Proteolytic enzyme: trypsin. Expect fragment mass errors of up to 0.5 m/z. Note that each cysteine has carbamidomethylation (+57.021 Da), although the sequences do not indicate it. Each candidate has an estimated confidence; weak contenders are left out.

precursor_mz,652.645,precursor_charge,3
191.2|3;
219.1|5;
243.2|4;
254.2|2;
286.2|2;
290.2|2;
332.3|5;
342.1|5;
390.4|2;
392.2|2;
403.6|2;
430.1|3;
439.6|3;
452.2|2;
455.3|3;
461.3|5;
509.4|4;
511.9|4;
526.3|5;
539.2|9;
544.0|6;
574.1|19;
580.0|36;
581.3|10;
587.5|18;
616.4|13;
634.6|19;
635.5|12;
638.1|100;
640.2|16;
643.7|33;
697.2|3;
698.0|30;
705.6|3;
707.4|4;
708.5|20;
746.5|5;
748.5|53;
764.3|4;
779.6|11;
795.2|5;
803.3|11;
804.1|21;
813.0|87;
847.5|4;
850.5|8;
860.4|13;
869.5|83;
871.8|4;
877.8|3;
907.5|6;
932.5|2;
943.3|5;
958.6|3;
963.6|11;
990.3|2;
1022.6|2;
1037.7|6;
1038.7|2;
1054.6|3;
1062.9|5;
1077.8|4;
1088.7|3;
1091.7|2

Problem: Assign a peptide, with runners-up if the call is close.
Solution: AFIETYQQQHPDDEVK[Label:13C(6)15N(2)] (prob. 0.99)

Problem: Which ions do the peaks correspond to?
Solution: y(13) 2+ (813.0), y(14) 2+ (869.5), y(12) 2+ (748.5), y(14) 3+ (580.0), y(11) 2+ (698.0), y(13)-H2O 2+ (804.1), y(14)-H2O 3+ (574.1), y(10) 2+ (616.4), y(14)-H2O 2+ (860.4), b(3) (332.3), b(4) (461.3), b(2) (219.1), b(6)-H2O (707.4), y(7) (847.5), a(2) (191.2), y(2) (254.2)

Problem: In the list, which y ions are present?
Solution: y2, y7, y10, y11, y12, y13 and y14.

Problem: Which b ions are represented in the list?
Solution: b2, b3 and b4.

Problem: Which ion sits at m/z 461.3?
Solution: m/z 461.3 corresponds to b(4), i.e. the first 4 residues (AFIE), charge 1+.